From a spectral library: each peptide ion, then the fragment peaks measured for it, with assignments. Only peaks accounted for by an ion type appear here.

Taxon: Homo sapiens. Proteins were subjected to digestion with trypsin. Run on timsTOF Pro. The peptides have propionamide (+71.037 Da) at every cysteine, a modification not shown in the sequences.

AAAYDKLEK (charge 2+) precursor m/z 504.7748
866.461 = 100 (y7)
795.423 = 89 (y6)
632.361 = 73 (y5)
520.275 = 33 (internal YDKL)
433.738 = 32 (y7++)
389.242 = 20 (y3)
517.340 = 16 (y4)
937.495 = 16 (y8)
407.194 = 15 (internal YDK)
469.252 = 14 (y8++)
398.217 = 12 (y6++)
486.256 = 12 (internal DKLE)
733.390 = 10 (b7)
478.228 = 9 (internal AYDK)
258.146 = 7 (y2-H2O)
614.352 = 7 (y5-H2O)
276.155 = 5 (y2)
350.133 = 4 (internal AYD)
705.399 = 4 (a7)
242.188 = 4 (internal KL)
377.184 = 4 (b4)
777.407 = 3 (y6-H2O)
Assignment confidence: confident, 99%